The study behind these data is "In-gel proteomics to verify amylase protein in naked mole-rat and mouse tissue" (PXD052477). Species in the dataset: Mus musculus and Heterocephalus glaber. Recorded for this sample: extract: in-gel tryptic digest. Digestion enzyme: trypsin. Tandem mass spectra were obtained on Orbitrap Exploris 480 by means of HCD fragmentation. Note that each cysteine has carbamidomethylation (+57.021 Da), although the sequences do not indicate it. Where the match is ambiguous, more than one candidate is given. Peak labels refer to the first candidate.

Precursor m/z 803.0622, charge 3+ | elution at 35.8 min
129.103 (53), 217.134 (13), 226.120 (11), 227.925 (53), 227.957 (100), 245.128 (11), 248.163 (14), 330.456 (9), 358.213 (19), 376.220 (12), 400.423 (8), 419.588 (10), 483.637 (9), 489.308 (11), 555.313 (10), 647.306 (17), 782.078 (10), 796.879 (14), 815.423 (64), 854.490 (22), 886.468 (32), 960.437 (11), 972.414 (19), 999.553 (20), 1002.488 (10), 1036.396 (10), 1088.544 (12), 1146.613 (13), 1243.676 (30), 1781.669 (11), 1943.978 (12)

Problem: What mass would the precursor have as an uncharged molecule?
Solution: From (m/z − 1.00728) × 3 we get 2406.165 Da.

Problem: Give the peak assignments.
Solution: 248.16 [y_2], 376.22 [y_3], 489.31 [y_4], 815.42 [y_7], 886.47 [y_8], 999.55 [y_9], 1146.61 [y_10], 1243.68 [y_11], 647.31 [b_5], 1036.40 [b_9], 796.88 [b_14++], 129.10 [y_1-H2O], 358.21 [y_3-H2O], 972.41 [b_9-CH4SO]

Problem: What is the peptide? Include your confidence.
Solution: KM(ox)EEICGGDKPFLAPNDLQTK - confident

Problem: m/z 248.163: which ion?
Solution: The m/z 248.163 peak is y_2, meaning the last 2 residues (TK), charge 1+.

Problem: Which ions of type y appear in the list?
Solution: y2, y3, y4, y7, y8, y9, y10 and y11.